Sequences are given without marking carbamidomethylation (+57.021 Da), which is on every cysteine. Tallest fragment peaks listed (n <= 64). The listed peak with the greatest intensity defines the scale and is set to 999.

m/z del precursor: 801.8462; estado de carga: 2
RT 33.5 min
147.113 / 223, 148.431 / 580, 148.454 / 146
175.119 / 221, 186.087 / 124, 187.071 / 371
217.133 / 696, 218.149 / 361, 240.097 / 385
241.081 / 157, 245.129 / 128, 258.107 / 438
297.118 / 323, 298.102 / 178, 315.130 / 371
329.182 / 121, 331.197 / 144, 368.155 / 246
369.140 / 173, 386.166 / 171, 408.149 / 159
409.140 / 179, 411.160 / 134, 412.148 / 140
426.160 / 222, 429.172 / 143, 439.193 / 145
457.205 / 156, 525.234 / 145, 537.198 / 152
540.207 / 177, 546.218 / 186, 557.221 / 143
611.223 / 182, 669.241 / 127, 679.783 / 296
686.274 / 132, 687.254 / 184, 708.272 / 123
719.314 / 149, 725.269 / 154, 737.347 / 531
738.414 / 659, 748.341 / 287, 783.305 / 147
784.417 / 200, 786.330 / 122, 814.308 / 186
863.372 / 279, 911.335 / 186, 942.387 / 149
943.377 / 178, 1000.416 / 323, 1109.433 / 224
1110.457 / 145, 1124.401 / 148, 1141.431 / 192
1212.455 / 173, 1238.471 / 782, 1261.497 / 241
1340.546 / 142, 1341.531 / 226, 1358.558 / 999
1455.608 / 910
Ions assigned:
147.113	y1 +K
218.149	y2 +A
748.341	y7
863.372	y8 +D
1000.416	y9 +H
1261.497	y11 +TC
1358.558	y12 +P
679.783	y12(2+)
1455.608	y13 +P
245.129	b2 +FP
329.182	y3-18
1340.546	y12-18
1341.531	y12-17
719.314	y13-18(2+)
1238.471	b11-18
217.133	a2
611.223	int. PTCHD
708.272	int. PPTCHD
Rank 1: FPPTCHDNGETEAK
Match confidence: 0.99
Modified residues: only the fixed ones; Elemental formula: C67H99N19O25S; Calculated mass: 1601.6780 Da; Error: -0.1 ppm; Bonds covered: 8 of 13; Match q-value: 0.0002; Residues the ladder does not order: T4-C5, N8-E12

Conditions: Conditions of this sample: organism: Cuerna striata; material: spermatostyles (pooled from several males); extract: SDS-PAGE gel slice, in-gel tryptic digest; fraction: gel slice 4. The enzyme used for digestion was trypsin. Source instrument: Orbitrap Fusion Lumos.